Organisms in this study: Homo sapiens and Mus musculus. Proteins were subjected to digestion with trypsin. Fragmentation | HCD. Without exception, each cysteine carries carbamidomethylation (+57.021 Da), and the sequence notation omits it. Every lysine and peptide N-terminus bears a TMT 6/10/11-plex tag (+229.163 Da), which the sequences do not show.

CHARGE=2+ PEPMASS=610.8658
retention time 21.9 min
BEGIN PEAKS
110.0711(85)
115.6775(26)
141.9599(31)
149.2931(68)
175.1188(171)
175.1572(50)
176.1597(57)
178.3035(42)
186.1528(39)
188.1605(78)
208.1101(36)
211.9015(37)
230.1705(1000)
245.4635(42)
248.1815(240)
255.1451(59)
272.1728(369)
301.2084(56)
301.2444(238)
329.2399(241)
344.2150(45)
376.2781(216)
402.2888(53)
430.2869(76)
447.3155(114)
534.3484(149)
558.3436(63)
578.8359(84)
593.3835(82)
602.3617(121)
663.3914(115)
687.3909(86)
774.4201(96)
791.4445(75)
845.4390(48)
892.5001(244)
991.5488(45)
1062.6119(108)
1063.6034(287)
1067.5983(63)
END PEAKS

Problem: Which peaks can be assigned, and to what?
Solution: y1 at 376.2781, y2 at 447.3155, y3 at 534.3484, y4 at 663.3914, y5 at 791.4445, y6 at 892.5001, b1 at 329.2399, b2 at 430.2869, b3 at 558.3436, b4 at 687.3909, b5 at 774.4201, a1 at 301.2444, a2 at 402.2888, precursor-NH3 2+ at 602.3617, intact tag at 230.1705

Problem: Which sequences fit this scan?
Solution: VTQESAK [0.99]

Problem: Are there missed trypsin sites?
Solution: Missed sites: 0.